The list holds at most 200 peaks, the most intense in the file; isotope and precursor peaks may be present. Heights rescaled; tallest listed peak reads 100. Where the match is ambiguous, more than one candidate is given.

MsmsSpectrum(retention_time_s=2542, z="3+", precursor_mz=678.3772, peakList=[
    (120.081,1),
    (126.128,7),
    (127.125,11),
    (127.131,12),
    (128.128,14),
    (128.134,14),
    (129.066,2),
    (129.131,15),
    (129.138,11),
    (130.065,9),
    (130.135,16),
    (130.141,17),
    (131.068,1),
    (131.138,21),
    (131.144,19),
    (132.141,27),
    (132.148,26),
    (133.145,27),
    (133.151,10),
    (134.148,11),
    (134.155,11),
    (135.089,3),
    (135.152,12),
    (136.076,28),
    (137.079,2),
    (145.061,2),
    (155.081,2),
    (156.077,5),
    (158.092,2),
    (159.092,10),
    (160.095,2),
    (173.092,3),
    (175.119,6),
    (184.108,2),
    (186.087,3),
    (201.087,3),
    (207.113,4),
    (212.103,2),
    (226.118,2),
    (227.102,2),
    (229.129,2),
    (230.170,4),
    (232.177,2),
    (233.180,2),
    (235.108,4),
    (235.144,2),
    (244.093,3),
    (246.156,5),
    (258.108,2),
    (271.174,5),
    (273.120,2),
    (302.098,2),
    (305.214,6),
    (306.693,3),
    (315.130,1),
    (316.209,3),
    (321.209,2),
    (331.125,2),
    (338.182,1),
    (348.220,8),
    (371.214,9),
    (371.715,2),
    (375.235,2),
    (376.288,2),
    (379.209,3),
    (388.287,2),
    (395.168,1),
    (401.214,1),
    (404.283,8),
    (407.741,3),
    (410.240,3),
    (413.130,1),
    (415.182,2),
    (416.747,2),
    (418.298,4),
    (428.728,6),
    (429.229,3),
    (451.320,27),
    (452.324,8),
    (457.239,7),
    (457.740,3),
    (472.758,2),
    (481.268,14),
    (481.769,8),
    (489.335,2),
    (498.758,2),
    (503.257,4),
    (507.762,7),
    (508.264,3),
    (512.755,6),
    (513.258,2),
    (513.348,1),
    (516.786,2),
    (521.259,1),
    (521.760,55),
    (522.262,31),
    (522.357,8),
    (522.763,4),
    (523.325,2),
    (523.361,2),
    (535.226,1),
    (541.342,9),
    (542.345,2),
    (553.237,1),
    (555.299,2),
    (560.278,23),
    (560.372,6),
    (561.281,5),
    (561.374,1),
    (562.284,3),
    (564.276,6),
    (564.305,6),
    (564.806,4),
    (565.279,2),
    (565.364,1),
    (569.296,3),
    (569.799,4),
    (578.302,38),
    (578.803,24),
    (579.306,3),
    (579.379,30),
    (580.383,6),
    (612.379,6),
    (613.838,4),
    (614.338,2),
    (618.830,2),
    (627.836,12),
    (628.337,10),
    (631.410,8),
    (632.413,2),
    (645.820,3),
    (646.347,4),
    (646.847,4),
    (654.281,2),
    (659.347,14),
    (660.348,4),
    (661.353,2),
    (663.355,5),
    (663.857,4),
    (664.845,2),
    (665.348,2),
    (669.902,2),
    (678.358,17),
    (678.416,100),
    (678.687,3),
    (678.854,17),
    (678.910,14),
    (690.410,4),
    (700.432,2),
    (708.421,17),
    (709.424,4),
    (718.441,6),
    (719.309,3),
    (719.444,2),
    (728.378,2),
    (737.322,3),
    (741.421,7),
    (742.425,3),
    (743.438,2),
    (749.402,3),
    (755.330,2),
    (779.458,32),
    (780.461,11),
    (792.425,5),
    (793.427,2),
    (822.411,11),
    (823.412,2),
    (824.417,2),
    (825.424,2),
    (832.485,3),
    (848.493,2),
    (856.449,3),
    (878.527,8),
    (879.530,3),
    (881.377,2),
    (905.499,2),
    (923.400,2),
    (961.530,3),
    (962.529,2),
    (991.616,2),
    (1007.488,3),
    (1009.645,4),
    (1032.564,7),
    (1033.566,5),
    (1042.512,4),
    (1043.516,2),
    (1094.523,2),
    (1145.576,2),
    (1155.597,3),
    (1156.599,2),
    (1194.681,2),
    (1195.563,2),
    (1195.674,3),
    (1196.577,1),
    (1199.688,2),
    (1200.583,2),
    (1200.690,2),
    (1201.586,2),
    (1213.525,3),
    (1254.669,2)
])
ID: [TMTpro]-VHAEN[Deamidated]GELVAEGAK[TMTpro]
Conf.: 99%
Elemental formula: C76[13C]14H147N19[15N]4O29
Calculated mass: 2032.1086 Da
Precursor error: +0.6 ppm
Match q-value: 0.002
Protein match: Dihydropyrimidinase-related protein 5 (Dpysl5, Q9EQF6)
Organism: Mus musculus
What each peak is: reporter 126.13; reporter 127.13; reporter 127.13; reporter 128.13; reporter 128.13; internal GA 129.07; reporter 129.13; reporter 129.14; reporter 130.14; reporter 130.14; reporter 131.14; reporter 131.14; reporter 132.14; reporter 132.15; reporter 133.15; reporter 133.15; reporter 134.15; reporter 134.16; reporter 135.15; internal AE-28 173.09; internal AE 201.09; internal AEG 258.11; b2(2+) 271.17; internal EN[Deamidated]G 302.10; tag ion 305.21; b3(2+) 306.69; b4(2+) 371.21; b4(2+) iso1 371.72; a1 376.29; b1 404.28; internal N[Deamidated]GEL 415.18; b5(2+) 428.73; b5(2+) iso1 429.23; y1 451.32; y1 iso1 452.32; b6(2+) 457.24; b6(2+) iso1 457.74; b7-18(2+) 512.76; b7-18(2+) iso1 513.26; a2 513.35; b7(2+) 521.76; b7(2+) iso1 522.26; y2 522.36; b7(2+) iso2 522.76; y2 iso1 523.36; b2 541.34; b2 iso1 542.35; b8-18(2+) 569.30; b8-18(2+) iso1 569.80; b8(2+) 578.30; b8(2+) iso1 578.80; b8(2+) iso2 579.31; y3 579.38; y3 iso1 580.38; b3 612.38; b9-18(2+) 618.83; b9(2+) 627.84; b9(2+) iso1 628.34; b10(2+) 663.36; b10(2+) iso1 663.86; y4-18 690.41; y4 708.42; y4 iso1 709.42; b4 741.42; b4 iso1 742.43; y5 779.46; y5 iso1 780.46; b5 856.45; y6 878.53; y6 iso1 879.53; y7 991.62; b7 1042.51; b7 iso1 1043.52; b8 1155.60; b8 iso1 1156.60; b9 1254.67

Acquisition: Species: Mus musculus. Proteins were subjected to digestion with trypsin. The data were collected using HCD fragmentation.